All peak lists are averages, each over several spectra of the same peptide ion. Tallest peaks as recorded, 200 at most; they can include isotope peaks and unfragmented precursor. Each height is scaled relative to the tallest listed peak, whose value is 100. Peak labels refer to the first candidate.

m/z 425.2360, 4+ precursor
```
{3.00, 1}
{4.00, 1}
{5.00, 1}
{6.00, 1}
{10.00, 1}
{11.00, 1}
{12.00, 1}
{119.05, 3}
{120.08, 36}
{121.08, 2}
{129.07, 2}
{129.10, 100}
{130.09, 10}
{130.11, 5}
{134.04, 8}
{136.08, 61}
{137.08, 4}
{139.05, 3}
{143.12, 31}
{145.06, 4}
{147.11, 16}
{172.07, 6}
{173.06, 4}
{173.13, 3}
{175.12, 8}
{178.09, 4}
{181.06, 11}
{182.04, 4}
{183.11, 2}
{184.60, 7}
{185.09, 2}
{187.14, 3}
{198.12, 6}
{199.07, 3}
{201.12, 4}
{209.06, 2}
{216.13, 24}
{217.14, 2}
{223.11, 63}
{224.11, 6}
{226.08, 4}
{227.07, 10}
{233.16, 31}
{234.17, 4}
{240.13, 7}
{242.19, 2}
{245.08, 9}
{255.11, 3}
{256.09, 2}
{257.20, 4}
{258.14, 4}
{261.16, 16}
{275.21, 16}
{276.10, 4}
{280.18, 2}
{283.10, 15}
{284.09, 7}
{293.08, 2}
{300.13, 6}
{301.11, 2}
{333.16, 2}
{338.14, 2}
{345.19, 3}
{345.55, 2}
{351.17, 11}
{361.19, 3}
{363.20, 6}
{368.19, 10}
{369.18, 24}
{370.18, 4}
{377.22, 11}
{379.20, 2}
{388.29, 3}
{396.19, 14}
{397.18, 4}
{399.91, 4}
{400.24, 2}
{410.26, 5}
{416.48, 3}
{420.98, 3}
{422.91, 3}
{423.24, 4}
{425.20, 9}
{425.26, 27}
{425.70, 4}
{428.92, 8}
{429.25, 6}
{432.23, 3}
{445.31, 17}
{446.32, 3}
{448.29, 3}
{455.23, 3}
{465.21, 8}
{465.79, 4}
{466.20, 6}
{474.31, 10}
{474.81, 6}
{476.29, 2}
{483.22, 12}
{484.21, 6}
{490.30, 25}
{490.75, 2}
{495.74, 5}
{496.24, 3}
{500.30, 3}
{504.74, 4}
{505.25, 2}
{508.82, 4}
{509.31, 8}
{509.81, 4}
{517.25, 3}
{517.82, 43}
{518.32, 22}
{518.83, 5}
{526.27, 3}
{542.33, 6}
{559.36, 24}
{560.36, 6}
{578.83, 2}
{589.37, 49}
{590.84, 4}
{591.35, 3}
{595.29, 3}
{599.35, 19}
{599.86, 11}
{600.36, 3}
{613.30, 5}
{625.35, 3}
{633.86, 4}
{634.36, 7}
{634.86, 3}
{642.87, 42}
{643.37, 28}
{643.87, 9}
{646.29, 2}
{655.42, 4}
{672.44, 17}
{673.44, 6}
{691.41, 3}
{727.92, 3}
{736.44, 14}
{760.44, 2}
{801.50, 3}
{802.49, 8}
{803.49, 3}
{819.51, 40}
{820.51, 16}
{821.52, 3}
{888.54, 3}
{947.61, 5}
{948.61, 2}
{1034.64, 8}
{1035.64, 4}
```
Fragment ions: imm F at 120.08 | imm F iso1 at 121.08 | y1-18 at 129.10 | y1-17 at 130.09 | y1-18 iso1 at 130.11 | imm Y at 136.08 | imm Y iso1 at 137.08 | int. N[+0.9840]G-28 at 145.06 | y1 at 147.11 | int. NG at 172.07 | int. N[+0.9840]G at 173.06 | int. IS-28 at 173.13 | int. IS-18 at 183.11 | int. SK-18 at 198.12 | int. IS at 201.12 | int. SK at 216.13 | int. SK iso1 at 217.14 | b2-18 at 226.08 | b2-17 at 227.07 | int. FI-28 at 233.16 | int. FI-28 iso1 at 234.17 | int. GIS-18 at 240.13 | int. LK at 242.19 | y2-18 at 257.20 | int. GIS at 258.14 | int. FI at 261.16 | y2 at 275.21 | y5^2 at 280.18 | b3-18 at 283.10 | b3-17 at 284.09 | b3 at 301.11 | int. SYS at 338.14 | int. SKF-18 at 345.19 | y9^3 at 345.55 | int. YSK-18 at 361.19 | int. SKF at 363.20 | int. YSK at 379.20 | y3 at 388.29 | b4-18 at 396.19 | b4-17 at 397.18 | y10^3 at 399.91 | y10^3 iso1 at 400.24 | y7^2 at 410.26 | y11^3 at 428.92 | y11^3 iso1 at 429.25 | int. FING at 432.23 | y4 at 445.31 | y4 iso1 at 446.32 | y8-17^2 at 465.79 | y8^2 at 474.31 | y8^2 iso1 at 474.81 | int. SKFI at 476.29 | b5-18 at 483.22 | b5-17 at 484.21 | b9-18^2 at 504.74 | b9-18^2 iso1 at 505.25 | y9-18^2 at 508.82 | y9-17^2 at 509.31 | y9-17^2 iso1 at 509.81 | y9^2 at 517.82 | y9^2 iso1 at 518.32 | y9^2 iso2 at 518.83 | int. YSKF at 526.27 | y5-17 at 542.33 | y5 at 559.36 | y5 iso1 at 560.36 | y10-17^2 at 590.84 | y10-17^2 iso1 at 591.35 | y10^2 at 599.35 | y10^2 iso1 at 599.86 | y10^2 iso2 at 600.36 | y11-18^2 at 633.86 | y11-17^2 at 634.36 | y11-17^2 iso1 at 634.86 | y11^2 at 642.87 | y11^2 iso1 at 643.37 | y11^2 iso2 at 643.87 | b6-18 at 646.29 | y6-17 at 655.42 | y6 at 672.44 | y6 iso1 at 673.44 | y13^2 at 727.92 | y7-17 at 802.49 | y7-17 iso1 at 803.49 | y7 at 819.51 | y7 iso1 at 820.51 | y7 iso2 at 821.52 | y8 at 947.61 | y8 iso1 at 948.61 | y9 at 1034.64 | y9 iso1 at 1035.64
Candidates, best first:
1. QN[+0.9840]GISYSKFINGLKK, confident
PTMs: deamidation on N2; Monoisotopic mass: 1696.9148 Da; Intensity explained: 67%; From protein: Large ribosomal subunit protein bL20 (rplT, P0A7L3); Position in protein: 71-85; Stretches of unproven order: Q1-N2

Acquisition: Derived from Escherichia coli. These are HCD spectra.